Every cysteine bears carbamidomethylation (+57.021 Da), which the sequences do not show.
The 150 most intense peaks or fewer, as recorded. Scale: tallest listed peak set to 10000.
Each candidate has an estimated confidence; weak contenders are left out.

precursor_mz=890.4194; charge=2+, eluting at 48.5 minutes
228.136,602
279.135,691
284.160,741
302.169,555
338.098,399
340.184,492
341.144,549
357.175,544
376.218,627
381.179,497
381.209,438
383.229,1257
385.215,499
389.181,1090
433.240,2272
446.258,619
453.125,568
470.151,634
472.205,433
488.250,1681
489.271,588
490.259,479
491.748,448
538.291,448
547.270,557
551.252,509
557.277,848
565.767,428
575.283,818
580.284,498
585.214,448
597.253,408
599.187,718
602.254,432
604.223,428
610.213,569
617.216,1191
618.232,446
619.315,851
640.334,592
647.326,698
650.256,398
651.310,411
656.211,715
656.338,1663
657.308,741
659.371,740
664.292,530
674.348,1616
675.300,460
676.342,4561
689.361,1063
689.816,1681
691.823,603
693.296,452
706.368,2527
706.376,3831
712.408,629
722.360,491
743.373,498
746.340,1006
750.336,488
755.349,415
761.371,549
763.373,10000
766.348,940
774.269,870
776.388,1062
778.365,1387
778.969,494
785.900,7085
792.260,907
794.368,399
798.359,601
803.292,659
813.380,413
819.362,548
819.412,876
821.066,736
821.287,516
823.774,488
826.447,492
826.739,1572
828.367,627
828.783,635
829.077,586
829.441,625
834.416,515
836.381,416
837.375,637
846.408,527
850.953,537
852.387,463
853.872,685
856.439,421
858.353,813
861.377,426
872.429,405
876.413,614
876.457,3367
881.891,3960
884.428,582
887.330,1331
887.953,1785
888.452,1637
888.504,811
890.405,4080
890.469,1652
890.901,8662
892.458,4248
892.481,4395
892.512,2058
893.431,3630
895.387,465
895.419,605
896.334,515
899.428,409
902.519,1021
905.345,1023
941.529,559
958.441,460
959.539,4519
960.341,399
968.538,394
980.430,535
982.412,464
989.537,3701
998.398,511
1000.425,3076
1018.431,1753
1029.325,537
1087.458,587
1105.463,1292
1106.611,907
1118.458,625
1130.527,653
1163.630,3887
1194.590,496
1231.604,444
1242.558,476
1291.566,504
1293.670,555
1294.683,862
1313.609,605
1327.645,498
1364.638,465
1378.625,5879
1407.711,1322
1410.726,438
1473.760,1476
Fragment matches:
m/z 902.519: y8
m/z 959.539: y9 +G
m/z 1106.611: y10 +F
m/z 1163.630: y11 +G
m/z 1407.711: y13 +DE
m/z 821.287: b7
m/z 941.529: y9-H2O
m/z 470.151: b4-H2O
m/z 599.187: b5-H2O
m/z 656.211: b6-H2O
m/z 803.292: b7-H2O
Proposed peptides:
- ENEDEGFGETEILAVK - very likely, 90%
Calculated monoisotopic mass: 1778.8210 Da; Mass error: +1.8 ppm; Share of listed intensity explained: 9%; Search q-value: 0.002; Order not shown by the fragments: E1-E3, D4-E5, E9-K16

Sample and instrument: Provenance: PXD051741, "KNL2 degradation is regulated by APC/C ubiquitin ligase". Organism(s): Arabidopsis thaliana. Experimental condition: extract: IgG bead affinity purification, in-gel tryptic digest. Protease for the digest: trypsin. Instrument: maXis.